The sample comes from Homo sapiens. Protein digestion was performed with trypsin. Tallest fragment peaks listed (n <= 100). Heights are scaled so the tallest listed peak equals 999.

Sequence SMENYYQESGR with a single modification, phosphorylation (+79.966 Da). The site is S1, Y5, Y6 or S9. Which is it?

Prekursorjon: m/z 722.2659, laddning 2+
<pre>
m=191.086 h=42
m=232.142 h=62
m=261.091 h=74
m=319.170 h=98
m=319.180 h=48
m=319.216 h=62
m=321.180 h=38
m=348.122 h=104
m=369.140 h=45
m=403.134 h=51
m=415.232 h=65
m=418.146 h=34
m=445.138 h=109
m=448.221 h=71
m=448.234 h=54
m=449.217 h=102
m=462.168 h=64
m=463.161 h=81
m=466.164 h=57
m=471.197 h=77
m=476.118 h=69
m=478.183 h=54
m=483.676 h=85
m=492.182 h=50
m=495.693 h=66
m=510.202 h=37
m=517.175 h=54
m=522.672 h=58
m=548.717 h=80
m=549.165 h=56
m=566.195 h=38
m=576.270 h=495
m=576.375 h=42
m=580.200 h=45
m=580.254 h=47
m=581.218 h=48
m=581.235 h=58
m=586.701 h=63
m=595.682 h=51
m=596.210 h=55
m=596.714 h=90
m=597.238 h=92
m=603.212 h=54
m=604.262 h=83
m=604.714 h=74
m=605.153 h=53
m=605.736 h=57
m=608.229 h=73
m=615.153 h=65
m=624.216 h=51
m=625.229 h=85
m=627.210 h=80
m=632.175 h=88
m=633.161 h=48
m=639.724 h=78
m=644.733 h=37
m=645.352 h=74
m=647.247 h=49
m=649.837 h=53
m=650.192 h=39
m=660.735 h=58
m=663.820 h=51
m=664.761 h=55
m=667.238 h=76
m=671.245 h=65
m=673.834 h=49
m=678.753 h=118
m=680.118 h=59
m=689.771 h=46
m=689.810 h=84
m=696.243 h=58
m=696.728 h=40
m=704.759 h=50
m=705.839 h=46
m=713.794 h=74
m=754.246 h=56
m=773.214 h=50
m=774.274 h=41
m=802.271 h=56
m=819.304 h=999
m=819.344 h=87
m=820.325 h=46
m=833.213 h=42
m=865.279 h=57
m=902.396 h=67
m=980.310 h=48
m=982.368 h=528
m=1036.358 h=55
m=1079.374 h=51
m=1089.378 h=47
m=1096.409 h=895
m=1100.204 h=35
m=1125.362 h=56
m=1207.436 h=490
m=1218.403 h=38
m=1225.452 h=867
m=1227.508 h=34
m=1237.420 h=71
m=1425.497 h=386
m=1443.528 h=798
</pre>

Y6 fits b5 at 625.229 and y6 at 819.304; the alternative, Y5, fails to. With the modification on Y6 there is a fit to y3 at 319.170, y4 at 448.221 and y5 at 576.270; with it on S9 there is not. The ions y6 at 819.304, y8 at 1096.409 and y9 at 1225.452 fit Y6 and not S1. Result: site Y6, SMENYY[Phospho]QESGR.

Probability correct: 99%
Peak identities: 819.304 (y6), 1096.409 (y8), 1225.452 (y9), 1443.528 (prec), 982.368 (y7), 576.270 (y5), 1207.436 (y9-H2O), 678.753 (y10 2+), 445.138 (b4-NH3), 348.122 (b3), 319.170 (y3), 597.238 (a5), 625.229 (b5), 548.717 (y8 2+), 261.091 (int. ME), 604.714 (y9-NH3 2+), 448.221 (y4), 462.168 (b4), 232.142 (y2), 802.271 (y6-NH3), 1125.362 (b8), 1079.374 (y8-NH3), 191.086 (a2)